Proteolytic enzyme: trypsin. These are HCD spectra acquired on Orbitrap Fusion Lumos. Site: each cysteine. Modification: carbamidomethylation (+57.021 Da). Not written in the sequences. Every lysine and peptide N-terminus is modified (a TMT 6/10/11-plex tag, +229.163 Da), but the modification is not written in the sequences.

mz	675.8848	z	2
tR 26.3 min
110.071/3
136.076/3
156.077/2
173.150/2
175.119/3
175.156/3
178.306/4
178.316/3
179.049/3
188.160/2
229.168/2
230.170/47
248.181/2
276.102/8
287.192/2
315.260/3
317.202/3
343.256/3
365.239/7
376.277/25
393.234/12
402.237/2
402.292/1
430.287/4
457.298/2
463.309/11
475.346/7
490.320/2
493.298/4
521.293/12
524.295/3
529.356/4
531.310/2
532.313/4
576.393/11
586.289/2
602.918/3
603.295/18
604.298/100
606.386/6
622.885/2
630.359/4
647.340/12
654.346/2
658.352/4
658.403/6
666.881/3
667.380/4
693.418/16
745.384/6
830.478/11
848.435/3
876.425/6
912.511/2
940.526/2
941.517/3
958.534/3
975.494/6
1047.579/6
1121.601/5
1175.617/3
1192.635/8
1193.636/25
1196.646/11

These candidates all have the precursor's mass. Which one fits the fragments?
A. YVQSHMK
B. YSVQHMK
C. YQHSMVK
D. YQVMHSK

Option C. Number of matched b and y ions: 4 for A, 4 for B, 12 for C and 7 for D.

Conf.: 99%
Fragment annotation: imm H at 110.071; imm Y at 136.076; tag ion at 230.170; a1 at 365.239; y1 at 376.277; b1 at 393.234; y2 at 475.346; a2 at 493.298; b2 at 521.293; y3 at 606.386; a3 at 630.359; b3 at 658.352; prec-H2O++ at 666.881; y4 at 693.418; b4 at 745.384; y5 at 830.478; a5 at 848.435; b5 at 876.425; y6-H2O at 940.526; y6-NH3 at 941.517; y6 at 958.534; b6 at 975.494